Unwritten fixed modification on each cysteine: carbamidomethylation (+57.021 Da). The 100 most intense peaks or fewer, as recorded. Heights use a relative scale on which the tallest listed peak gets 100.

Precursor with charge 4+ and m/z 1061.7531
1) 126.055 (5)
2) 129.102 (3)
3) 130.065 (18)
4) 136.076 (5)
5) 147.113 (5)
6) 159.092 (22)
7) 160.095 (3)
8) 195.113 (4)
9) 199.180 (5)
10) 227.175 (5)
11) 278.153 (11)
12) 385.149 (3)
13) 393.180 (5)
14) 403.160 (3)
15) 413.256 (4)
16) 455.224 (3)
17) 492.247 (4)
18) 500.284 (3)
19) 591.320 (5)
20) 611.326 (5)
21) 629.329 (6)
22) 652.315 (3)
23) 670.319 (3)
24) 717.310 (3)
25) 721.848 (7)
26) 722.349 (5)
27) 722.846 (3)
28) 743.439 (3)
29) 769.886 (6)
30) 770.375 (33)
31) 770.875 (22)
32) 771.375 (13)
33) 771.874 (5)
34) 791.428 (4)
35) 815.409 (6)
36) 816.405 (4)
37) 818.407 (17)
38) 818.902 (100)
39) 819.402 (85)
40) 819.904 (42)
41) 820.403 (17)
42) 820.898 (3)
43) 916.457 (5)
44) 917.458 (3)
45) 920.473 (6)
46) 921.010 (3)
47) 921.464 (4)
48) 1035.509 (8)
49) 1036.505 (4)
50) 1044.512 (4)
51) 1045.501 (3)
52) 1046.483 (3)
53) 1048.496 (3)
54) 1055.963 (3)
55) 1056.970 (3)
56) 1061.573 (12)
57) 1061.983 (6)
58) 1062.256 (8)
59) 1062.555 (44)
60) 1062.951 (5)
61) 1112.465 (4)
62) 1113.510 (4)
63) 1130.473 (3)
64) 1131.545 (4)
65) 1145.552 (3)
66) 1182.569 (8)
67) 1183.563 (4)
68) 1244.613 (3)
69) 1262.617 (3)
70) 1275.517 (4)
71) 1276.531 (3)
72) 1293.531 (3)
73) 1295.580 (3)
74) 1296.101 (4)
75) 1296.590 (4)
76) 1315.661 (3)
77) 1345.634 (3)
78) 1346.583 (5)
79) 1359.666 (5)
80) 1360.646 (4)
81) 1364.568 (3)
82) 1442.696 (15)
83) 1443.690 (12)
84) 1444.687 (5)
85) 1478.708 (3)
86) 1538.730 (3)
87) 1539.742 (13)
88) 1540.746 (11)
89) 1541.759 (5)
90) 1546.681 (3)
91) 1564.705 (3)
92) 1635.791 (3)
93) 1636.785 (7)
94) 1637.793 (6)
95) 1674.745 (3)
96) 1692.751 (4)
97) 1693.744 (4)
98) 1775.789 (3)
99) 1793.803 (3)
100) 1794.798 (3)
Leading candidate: LLWSEWTGASLAYYCHPPTSWTPPPYFN(+0.98)ESIVVDMK
Confidence: 0.98
Monoisotopic mass: 4242.9747 Da
Precursor error: +2.0 ppm
Matched intensity: 71%
Bond coverage: 24 of 35
From protein: Guanine nucleotide-binding protein-like 3 (GNL3, Q9BVP2)
Protein's organism: Homo sapiens
Residues the ladder does not order: G8-A9, Y14-T22, S30-I31
Matched peaks:
y1-18: 129.102
imm. Y: 136.076
y1: 147.113
imm. W: 159.092
imm. W isotope: 160.095
int PP: 195.113
a2: 199.180
b2: 227.175
y2: 278.153
int WSE-18: 385.149
y3: 393.180
int WSE: 403.160
b3: 413.256
y4: 492.247
b4: 500.284
y5: 591.320
b5-18: 611.326
b5: 629.329
int PPTSWT: 670.319
y12^2+: 721.848
y12^2+ isotope: 722.349
y12^2+ 2nd isotope: 722.846
y13^2+: 770.375
y13^2+ isotope: 770.875
y13^2+ 2nd isotope: 771.375
y13^2+ 3rd isotope: 771.874
y7: 791.428
b6: 815.409
b6 isotope: 816.405
y14^2+: 818.902
y14^2+ isotope: 819.402
y14^2+ 2nd isotope: 819.904
y14^2+ 3rd isotope: 820.403
b7: 916.457
b7 isotope: 917.458
y8: 920.473
y9: 1035.509
y9 isotope: 1036.505
b9: 1044.512
b10: 1131.545
y10: 1182.569
y10 isotope: 1183.563
b11: 1244.613
b22-18^2+: 1295.580
b12: 1315.661
y11: 1345.634
y12: 1442.696
y12 isotope: 1443.690
y12 2nd isotope: 1444.687
b13: 1478.708
y13: 1539.742
y13 isotope: 1540.746
y13 2nd isotope: 1541.759
y14: 1636.785
y14 isotope: 1637.793

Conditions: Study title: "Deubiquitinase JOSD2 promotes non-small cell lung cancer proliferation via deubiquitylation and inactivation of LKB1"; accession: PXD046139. The material is from Homo sapiens. Sample details: material: cell lysate affinity pull-down. The proteins underwent trypsin digestion. Run on Q Exactive Plus, fragmented with HCD.